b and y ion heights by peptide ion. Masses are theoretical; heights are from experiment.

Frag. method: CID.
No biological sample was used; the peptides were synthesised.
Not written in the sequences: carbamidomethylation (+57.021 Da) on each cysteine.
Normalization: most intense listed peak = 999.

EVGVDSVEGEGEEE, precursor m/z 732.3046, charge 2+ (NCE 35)
229.118	5	b2
277.103	126	y2
286.140	10	b3
385.208	58	b4
406.146	24	y3
463.167	501	y4
500.235	91	b5
587.267	81	b6
592.210	131	y5
649.231	865	y6
686.336	390	b7
778.274	417	y7
815.378	734	b8
872.400	81	b9
877.342	69	y8
964.374	90	y9
1001.442	999	b10
1058.464	45	b11
1079.401	92	y10
1178.469	7	y11
1187.506	321	b12
1235.491	15	y12
1316.549	236	b13
1334.559	1	y13

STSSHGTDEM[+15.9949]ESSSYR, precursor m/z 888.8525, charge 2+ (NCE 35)
276.119	10	b3
338.182	38	y2
363.151	2	b4
387.157	6	b8^2+
425.214	71	y3
500.210	282	b5
512.246	134	y4
557.231	130	b6
560.217	8	y9^2+
599.278	370	y5
610.740	3	y10^2+
633.233	5	b12^2+
639.251	8	y11^2+
658.279	95	b7
707.781	680	y12^2+
720.265	15	b14^2+
728.321	157	y6
751.297	336	y13^2+
773.306	626	b8
794.813	390	y14^2+
845.336	46	y15^2+
875.356	199	y7
902.349	135	b9
1004.399	526	y8
1049.384	63	b10
1119.426	251	y9
1178.427	151	b11
1220.474	298	y10
1265.459	41	b12
1277.495	999	y11
1352.491	26	b13
1414.554	87	y12
1439.523	19	b14
1501.586	19	y13
1588.618	13	y14
1602.586	33	b15

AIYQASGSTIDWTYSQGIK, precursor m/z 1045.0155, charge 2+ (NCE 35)
317.218	24	y3
348.192	5	b3
445.277	40	y4
476.250	38	b4
532.309	164	y5
547.287	73	b5
549.267	23	y9^2+
605.809	7	y10^2+
634.320	116	b6
656.333	19	y11^2+
691.341	96	b7
695.372	242	y6
728.359	22	y13^2+
778.373	102	b8
796.420	495	y7
807.394	29	y15^2+
871.423	149	y16^2+
879.421	138	b9
952.955	570	y17^2+
982.499	503	y8
992.505	246	b10
1009.497	93	y18^2+
1097.526	999	y9
1107.532	165	b11
1210.610	473	y10
1293.611	205	b12
1311.658	373	y11
1394.659	116	b13
1398.690	201	y12
1455.711	428	y13
1542.743	501	y14
1557.722	69	b14
1613.781	205	y15
1644.754	37	b15
1741.839	16	y16
1772.813	57	b16
1829.834	13	b17
1904.902	1	y17
1942.918	142	b18

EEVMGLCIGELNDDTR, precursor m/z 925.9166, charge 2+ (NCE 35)
259.092	5	b2
276.167	79	y2
358.161	38	b3
391.194	46	y3
460.209	165	y8^2+
489.201	70	b4
506.221	78	y4
516.751	7	y9^2+
546.223	82	b5
596.767	262	y10^2+
620.263	228	y5
653.309	26	y11^2+
659.307	123	b6
681.820	22	y12^2+
733.348	405	y6
747.340	295	y13^2+
796.874	237	y14^2+
819.338	296	b7
861.395	80	y15^2+
862.390	231	y7
919.412	426	y8
932.422	43	b8
989.443	80	b9
1032.496	422	y9
1118.486	198	b10
1192.526	999	y10
1231.570	144	b11
1305.610	113	y11
1345.613	81	b12
1362.632	502	y12
1460.640	36	b13
1493.672	177	y13
1575.667	100	b14
1592.741	18	y14
1676.714	33	b15

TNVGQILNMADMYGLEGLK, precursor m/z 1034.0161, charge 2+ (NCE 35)
315.166	12	b3
317.218	49	y3
372.188	7	b4
446.261	89	y4
500.246	48	b5
513.252	5	y9^2+
548.771	1	y10^2+
559.345	49	y5
613.330	143	b6
614.291	35	y11^2+
616.366	420	y6
671.312	4	y12^2+
726.414	136	b7
727.855	49	y13^2+
779.430	345	y7
784.397	9	y14^2+
840.457	97	b8
910.470	309	y8
971.498	199	b9
983.492	5	y18^2+
1025.497	287	y9
1042.535	59	b10
1096.534	759	y10
1157.562	119	b11
1227.575	459	y11
1288.602	109	b12
1341.618	999	y12
1451.666	186	b13
1454.702	872	y13
1508.687	28	b14
1567.786	324	y14
1621.771	67	b15
1695.844	37	y15
1750.814	84	b16
1752.866	143	y16
1807.835	15	b17
1851.934	10	y17
1920.919	37	b18
1965.977	1	y18

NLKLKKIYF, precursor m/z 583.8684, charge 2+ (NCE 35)
166.086	17	y1
228.134	49	b2
235.160	24	b4^2+
299.208	6	b5^2+
329.150	183	y2
356.229	67	b3
363.255	4	b6^2+
406.257	16	y6^2+
442.234	22	y3
469.313	158	b4
470.305	394	y7^2+
501.329	999	b8^2+
526.847	120	y8^2+
570.329	102	y4
597.408	39	b5
698.424	136	y5
725.503	85	b6
811.508	243	y6
838.587	271	b7
939.603	156	y7
1001.651	48	b8

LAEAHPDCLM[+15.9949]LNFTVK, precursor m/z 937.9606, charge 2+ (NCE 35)
314.171	5	b3
347.229	26	y3
385.208	12	b4
491.276	2	y8^2+
494.297	259	y4
504.234	20	b9^2+
522.267	463	b5
571.291	3	y9^2+
577.752	11	b10^2+
608.340	40	y5
619.320	24	b6
677.331	62	y11^2+
691.316	46	b12^2+
721.424	48	y6
734.347	115	b7
745.860	87	y12^2+
781.379	226	y13^2+
815.374	54	b14^2+
845.900	112	y14^2+
864.908	26	b15^2+
868.460	35	y7
881.419	40	y15^2+
894.377	64	b8
981.544	15	y8
1007.461	67	b9
1141.574	85	y9
1154.497	60	b10
1256.601	60	y10
1267.581	60	b11
1353.654	999	y11
1381.624	46	b12
1490.713	43	y12
1528.692	36	b13
1561.750	5	y13
1629.740	19	b14
1690.793	2	y14
1728.808	28	b15

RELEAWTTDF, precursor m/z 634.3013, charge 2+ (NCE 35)
281.113	188	y2
286.151	16	b2
300.161	41	b5^2+
382.161	118	y3
393.201	21	b6^2+
399.235	36	b3
443.725	103	b7^2+
483.209	406	y4
494.248	52	b8^2+
528.278	180	b4
551.762	999	b9^2+
599.315	343	b5
669.288	186	y5
740.325	77	y6
785.394	749	b6
869.368	41	y7
886.442	304	b7
982.452	27	y8
987.489	305	b8
1102.516	278	b9

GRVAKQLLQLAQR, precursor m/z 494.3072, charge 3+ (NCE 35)
152.092	2	y2^2+
157.103	4	b3^2+
175.119	45	y1
187.611	1	y3^2+
214.130	58	b2
244.153	3	y4^2+
256.669	34	b5^2+
303.178	126	y2
308.182	10	y5^2+
313.198	100	b3
320.698	114	b6^2+
364.724	27	y6^2+
374.215	394	y3
377.240	278	b7^2+
384.235	212	b4
433.782	298	b8^2+
485.296	18	y8^2+
487.299	275	y4
497.811	14	b9^2+
512.330	366	b5
549.343	16	y9^2+
554.353	132	b10^2+
584.862	17	y10^2+
589.872	54	b11^2+
615.357	999	y5
634.396	67	y11^2+
640.389	105	b6
653.901	43	b12^2+
712.446	11	y12^2+
728.441	405	y6
753.473	92	b7
841.525	162	y7
866.557	49	b8
969.584	13	y8
994.616	7	b9
1107.700	1	b10
1178.737	1	b11

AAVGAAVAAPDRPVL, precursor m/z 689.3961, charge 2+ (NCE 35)
231.170	2	y2
242.150	5	b3
299.171	12	b4
328.223	46	y3
370.208	51	b5
384.224	18	y7^2+
419.743	2	y8^2+
441.246	182	b6
469.277	47	y9^2+
484.324	78	y4
540.314	328	b7
568.825	19	y12^2+
574.315	68	b13^2+
599.351	18	y5
611.351	614	b8
618.359	66	y13^2+
623.849	280	b14^2+
653.878	16	y14^2+
682.388	32	b9
696.404	999	y6
767.441	764	y7
779.441	15	b10
838.478	564	y8
894.468	16	b11
937.547	188	y9
1008.584	88	y10
1050.569	140	b12
1079.621	18	y11
1136.642	26	y12
1147.622	2	b13
1235.711	2	y13
1246.690	7	b14